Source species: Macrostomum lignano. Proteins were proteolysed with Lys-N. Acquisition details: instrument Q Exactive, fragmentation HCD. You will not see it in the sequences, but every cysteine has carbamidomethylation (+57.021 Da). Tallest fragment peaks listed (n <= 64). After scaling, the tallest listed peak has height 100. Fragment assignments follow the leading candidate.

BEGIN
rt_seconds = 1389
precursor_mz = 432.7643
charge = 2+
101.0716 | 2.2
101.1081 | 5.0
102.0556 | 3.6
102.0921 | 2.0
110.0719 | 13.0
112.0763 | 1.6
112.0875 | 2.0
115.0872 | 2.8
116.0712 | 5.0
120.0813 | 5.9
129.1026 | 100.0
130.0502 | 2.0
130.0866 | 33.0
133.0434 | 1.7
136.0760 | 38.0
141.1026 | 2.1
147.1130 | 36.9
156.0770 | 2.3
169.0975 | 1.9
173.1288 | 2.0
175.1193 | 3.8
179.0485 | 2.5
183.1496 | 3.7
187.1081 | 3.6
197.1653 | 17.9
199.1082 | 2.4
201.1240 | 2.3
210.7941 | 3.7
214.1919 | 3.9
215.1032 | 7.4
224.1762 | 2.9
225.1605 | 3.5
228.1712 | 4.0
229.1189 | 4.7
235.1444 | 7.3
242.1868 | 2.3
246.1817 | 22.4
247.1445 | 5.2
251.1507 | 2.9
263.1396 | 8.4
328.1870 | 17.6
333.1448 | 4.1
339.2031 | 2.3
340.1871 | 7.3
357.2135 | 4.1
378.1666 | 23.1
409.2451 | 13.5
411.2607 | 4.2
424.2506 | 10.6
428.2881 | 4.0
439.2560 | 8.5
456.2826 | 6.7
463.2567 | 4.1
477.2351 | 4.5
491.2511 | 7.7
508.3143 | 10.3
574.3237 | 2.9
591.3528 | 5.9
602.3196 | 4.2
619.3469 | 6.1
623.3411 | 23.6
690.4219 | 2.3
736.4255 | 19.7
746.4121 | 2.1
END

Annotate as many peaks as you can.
{"y1 +K": 147.1130, "y2 +V": 246.1817, "y3 +Y": 409.2451, "y4 +V": 508.3143, "y5 +D": 623.3411, "y6 +I": 736.4255, "b2 +KI": 242.1868, "b3 +D": 357.2135, "b4 +V": 456.2826, "b5 +Y": 619.3469, "y1-H2O": 129.1026, "y1-NH3": 130.0866, "y2-H2O": 228.1712, "b2-H2O": 224.1762, "b2-NH3": 225.1605, "b3-H2O": 339.2031, "b3-NH3": 340.1871, "b4-NH3": 439.2560, "b5-NH3": 602.3196, "a1": 101.1081, "a2": 214.1919, "a4": 428.2881, "a5": 591.3528, "parent-NH3++": 424.2506, "internal DV-CO": 187.1081, "internal ID-CO": 201.1240, "internal DV": 215.1032, "internal ID": 229.1189, "internal VY-CO": 235.1444, "internal VY": 263.1396, "internal IDV": 328.1870, "internal DVY": 378.1666, "internal DVYV": 477.2351, "internal IDVY": 491.2511, "imm Y": 136.0760}

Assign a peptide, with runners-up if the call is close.
KIDVYVK [high, 99%]